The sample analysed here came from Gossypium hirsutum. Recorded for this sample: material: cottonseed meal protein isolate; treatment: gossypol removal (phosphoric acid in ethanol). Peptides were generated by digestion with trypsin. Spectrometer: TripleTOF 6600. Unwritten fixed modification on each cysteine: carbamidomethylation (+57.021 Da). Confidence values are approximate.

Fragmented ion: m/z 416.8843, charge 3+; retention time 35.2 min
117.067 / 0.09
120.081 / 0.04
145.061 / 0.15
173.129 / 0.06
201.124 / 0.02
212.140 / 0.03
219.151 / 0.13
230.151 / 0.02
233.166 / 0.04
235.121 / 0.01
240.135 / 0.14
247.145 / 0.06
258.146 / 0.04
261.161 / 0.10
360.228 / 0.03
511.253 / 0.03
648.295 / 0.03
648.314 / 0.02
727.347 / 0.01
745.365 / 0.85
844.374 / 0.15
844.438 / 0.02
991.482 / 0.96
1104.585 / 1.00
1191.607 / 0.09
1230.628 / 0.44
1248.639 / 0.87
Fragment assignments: 511.253 [y4], 648.314 [y5], 745.365 [y6], 844.438 [y7], 1104.585 [y9], 1191.607 [y10], 145.061 [b2], 258.146 [b3], 727.347 [y6-18], 240.135 [b3-18], 117.067 [a2], 230.151 [a3], 1248.639 [parent], 173.129 [internal SI-28], 201.124 [internal SI], 219.151 [internal FV-28], 233.166 [internal IF-28], 235.121 [internal PH], 247.145 [internal FV], 261.161 [internal IF], 360.228 [internal IFV], 120.081 [Imm-F]
Peptide call: GSIFVPHYNSK, confident, 99%
Modifications: none
Molecular formula: C58H85N15O16
Cleavages seen: 7 of 10
Neutral mass: 1247.631 Da
Order taken from the database: Y8-K11